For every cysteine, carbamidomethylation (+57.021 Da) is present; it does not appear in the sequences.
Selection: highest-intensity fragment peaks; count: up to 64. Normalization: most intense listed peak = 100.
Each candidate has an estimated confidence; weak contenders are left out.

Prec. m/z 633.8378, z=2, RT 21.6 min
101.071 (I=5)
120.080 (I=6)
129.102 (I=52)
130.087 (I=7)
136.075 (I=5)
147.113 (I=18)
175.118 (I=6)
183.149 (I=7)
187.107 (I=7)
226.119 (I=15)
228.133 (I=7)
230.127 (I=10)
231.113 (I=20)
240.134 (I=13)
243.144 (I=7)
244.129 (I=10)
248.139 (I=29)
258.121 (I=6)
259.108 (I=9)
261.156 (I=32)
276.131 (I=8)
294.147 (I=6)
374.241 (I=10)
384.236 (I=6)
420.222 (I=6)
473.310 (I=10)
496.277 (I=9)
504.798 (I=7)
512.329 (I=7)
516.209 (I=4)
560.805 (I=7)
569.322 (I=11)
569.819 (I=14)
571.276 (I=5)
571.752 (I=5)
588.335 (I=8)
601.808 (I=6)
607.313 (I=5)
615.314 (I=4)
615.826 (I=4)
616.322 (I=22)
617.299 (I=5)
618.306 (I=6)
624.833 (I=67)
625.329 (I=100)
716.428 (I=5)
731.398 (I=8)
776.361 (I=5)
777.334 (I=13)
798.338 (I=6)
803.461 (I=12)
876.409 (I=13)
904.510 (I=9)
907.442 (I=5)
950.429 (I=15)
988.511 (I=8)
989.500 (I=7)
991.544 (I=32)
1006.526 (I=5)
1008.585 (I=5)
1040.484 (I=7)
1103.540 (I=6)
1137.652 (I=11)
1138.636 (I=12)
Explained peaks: 147.113 is y1, 261.156 is y2, 374.241 is y3, 473.310 is y4, 588.335 is y5, 716.428 is y6, 803.461 is y7, 904.510 is y8, 991.544 is y9, 496.277 is y9²⁺, 569.819 is y10²⁺, 276.131 is b2, 1006.526 is b9, 129.102 is y1-H2O, 130.087 is y1-NH3, 243.144 is y2-H2O, 244.129 is y2-NH3, 560.805 is y10-H2O²⁺, 258.121 is b2-H2O, 259.108 is b2-NH3, 776.361 is b7-H2O, 777.334 is b7-NH3, 876.409 is b8-NH3, 988.511 is b9-H2O, 989.500 is b9-NH3, 1103.540 is b10-NH3, 101.071 is a1, 248.139 is a2, 624.833 is prec-H2O²⁺, 625.329 is prec-NH3²⁺, 228.133 is internal LN, 120.080 is imm(F)
Sequence: QFSTSKDVLNK
Certainty: very strong, 99%
Alternative assignments: none
Monoisotopic mass: 1265.6616 Da; Precursor mass error: -0.4 ppm; Share of listed intensity explained: 67%; Bond coverage: 10 of 10; Observed mass: 1265.661 Da; Residues the ladder does not order: none

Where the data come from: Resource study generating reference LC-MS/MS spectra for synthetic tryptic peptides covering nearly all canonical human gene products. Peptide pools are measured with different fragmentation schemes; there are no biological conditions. Sample conditions: run type: standard. Fragmentation technique: HCD. The peptides are synthetic standards.